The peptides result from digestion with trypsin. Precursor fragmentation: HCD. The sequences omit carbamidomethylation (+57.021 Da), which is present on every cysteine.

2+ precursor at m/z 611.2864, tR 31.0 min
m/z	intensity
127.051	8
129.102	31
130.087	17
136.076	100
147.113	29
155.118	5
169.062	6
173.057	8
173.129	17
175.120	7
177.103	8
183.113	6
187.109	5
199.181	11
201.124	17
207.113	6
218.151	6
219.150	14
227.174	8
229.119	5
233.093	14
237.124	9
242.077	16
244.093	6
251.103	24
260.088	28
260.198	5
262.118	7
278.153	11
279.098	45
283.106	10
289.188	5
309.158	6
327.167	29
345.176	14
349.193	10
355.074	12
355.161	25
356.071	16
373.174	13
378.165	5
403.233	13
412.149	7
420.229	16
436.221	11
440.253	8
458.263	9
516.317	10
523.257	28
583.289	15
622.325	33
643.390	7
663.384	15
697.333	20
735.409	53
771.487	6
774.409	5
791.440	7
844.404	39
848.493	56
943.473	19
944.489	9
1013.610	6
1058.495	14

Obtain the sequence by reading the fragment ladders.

From precursor m/z 611.2864 and charge 2+, the neutral mass comes to 1220.558 Da.

The y ions, taken from the C-terminus, build up from water plus a proton (19.018):
y1 147.113: +128.095 = K
y2 260.198: +113.085 = L/I
y3 420.229: +160.031 = C(+57.02)
y4 583.289: +163.060 = Y
y5 697.333: +114.044 = N
y6 844.404: +147.071 = F
y7 943.473: +99.069 = V
y8 1058.495: +115.022 = D
Whole peptide (MH+) minus the last y ion: 163.07 = Y

Beginning at a proton (1.007), read the b ions from the N-terminus:
b2 279.098: +278.091 = a gap that may be D + Y, or F + M, or M + M(+15.99) (this step gives no order)
b3 378.165: +99.067 = V

Match = YDVFNYCLK, mass (calc.) = 1220.554 Da. The masses do not tell L from I, so that choice is not read from the ladders.

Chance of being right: 99%
What each peak is: y1-H2O+ 129.102, y1-NH3+ 130.087, immonium Y 136.076, y1+ 147.113, a2+ 251.103, y2+ 260.198, b2+ 279.098, b3+ 378.165, y3+ 420.229, y4+ 583.289, y5+ 697.333, y6+ 844.404, y7+ 943.473, y8+ 1058.495